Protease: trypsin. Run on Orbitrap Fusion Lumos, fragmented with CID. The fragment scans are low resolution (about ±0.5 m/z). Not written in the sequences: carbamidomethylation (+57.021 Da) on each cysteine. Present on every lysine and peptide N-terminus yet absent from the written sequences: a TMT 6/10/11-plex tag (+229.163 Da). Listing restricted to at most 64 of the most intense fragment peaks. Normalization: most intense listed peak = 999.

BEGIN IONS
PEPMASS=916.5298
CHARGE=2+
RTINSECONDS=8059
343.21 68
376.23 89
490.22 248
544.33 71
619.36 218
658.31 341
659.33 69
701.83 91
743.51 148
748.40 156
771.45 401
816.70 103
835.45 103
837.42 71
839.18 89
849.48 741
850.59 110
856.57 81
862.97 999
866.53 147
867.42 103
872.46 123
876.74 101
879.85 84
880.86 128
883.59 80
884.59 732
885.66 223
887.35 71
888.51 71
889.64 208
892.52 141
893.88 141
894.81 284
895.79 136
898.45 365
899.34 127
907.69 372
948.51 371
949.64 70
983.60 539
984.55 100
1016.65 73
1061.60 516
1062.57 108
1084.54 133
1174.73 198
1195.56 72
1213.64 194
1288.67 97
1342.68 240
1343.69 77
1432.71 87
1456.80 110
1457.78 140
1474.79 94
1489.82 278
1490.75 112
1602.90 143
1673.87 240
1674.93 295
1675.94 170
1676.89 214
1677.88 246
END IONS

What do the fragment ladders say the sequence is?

Precursor record: m/z 916.5298 | charge 2+ | neutral mass 1831.045 Da.

Starting from water plus a proton (19.018), the y series reads from the C-terminus:
y1 376.23: +357.21 = K(+229.16)
y2 490.22: +113.99 = N
y3 619.36: +129.14 = E
y4 748.40: +129.04 = E
y5 849.48: +101.08 = T
y6 948.51: +99.03 = V
y7 1061.60: +113.09 = L/I
y8 1174.73: +113.13 = L/I
y9 1288.67: +113.94 = N
y11 1432.71: +144.04 = a gap, perhaps G + S
y12 1489.82: +57.11 = G
From: last y ion; to: whole peptide (MH+); difference: 342.23 = L/I with the terminal +229.16

b series from the N-terminal end, starting value H+ (1.007):
b1 343.21: +342.20 = L/I with the terminal +229.16
b(n) 544.33: +201.12 = a gap, perhaps N + S
b(n) 658.31: +113.98 = N
b(n) 771.45: +113.14 = L/I
b(n) 884.59: +113.14 = L/I
b(n) 983.60: +99.01 = V
b(n) 1084.54: +100.94 = T
b(n) 1213.64: +129.10 = E
b(n) 1342.68: +129.04 = E
b(n) 1456.80: +114.12 = N
From the final b ion to the full peptide (MH+, water subtracted): 357.24 = K(+229.16)

So far the sequence reads LG(144.04 Da)NLLVTEENK, with masses in place of the unread parts. Mass does not tell L from I, so L stands for either.

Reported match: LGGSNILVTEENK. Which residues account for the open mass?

144.04 Da is GS, whose residues add up to 144.053.
Calculated mass 1831.046 Da; observed 1831.045 Da.

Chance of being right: 99%
Fragment assignments: 343.21 = b1, 376.23 = y1, 490.22 = y2, 544.33 = b4, 619.36 = y3, 658.31 = b5, 659.33 = b5+i, 748.40 = y4, 771.45 = b6, 849.48 = y5, 850.59 = y5+i, 856.57 = a7, 866.53 = b7-18, 867.42 = b7-18+i, 884.59 = b7, 885.66 = b7+i, 907.69 = precursor-18(2+), 948.51 = y6, 949.64 = y6+i, 983.60 = b8, 984.55 = b8+i, 1061.60 = y7, 1062.57 = y7+i, 1084.54 = b9, 1174.73 = y8, 1195.56 = b10-18, 1213.64 = b10, 1288.67 = y9, 1342.68 = b11, 1343.69 = b11+i, 1432.71 = y11, 1456.80 = b12, 1489.82 = y12, 1490.75 = y12+i